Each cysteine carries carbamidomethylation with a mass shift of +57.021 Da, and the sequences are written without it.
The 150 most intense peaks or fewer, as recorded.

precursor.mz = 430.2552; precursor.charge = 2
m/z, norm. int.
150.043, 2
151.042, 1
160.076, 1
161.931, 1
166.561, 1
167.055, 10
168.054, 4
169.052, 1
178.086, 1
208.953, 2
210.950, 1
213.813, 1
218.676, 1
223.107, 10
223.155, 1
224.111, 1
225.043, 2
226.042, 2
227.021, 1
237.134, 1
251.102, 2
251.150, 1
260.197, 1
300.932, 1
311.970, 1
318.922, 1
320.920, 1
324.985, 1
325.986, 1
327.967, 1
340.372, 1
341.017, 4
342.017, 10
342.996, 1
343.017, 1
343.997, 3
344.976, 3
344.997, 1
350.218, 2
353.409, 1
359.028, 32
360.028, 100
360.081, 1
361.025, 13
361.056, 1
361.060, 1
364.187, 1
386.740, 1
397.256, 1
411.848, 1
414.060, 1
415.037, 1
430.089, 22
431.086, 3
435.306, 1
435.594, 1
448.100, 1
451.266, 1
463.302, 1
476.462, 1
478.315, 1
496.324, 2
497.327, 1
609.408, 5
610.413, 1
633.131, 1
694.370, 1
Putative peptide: SYLVHLK (confidence 0.90)
Chemical formula: C41H66N10O10
Theoretical neutral mass: 858.4963 Da
Error: -0.6 ppm
Explained intensity: 9%
Bond coverage: 5 of 6
Precursor neutral mass: 858.496 Da
Fragment assignments:
- 223.107: a2
- 224.111: a2 M+1
- 251.102: b2
- 260.197: y2
- 364.187: b3
- 386.740: y6 2+
- 397.256: y3
- 478.315: y4-H2O
- 496.324: y4
- 497.327: y4 M+1
- 609.408: y5
- 610.413: y5 M+1

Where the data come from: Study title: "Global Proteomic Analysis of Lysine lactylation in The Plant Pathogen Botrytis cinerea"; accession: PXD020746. Digestion was done with trypsin. Run on Q Exactive HF, fragmented with HCD.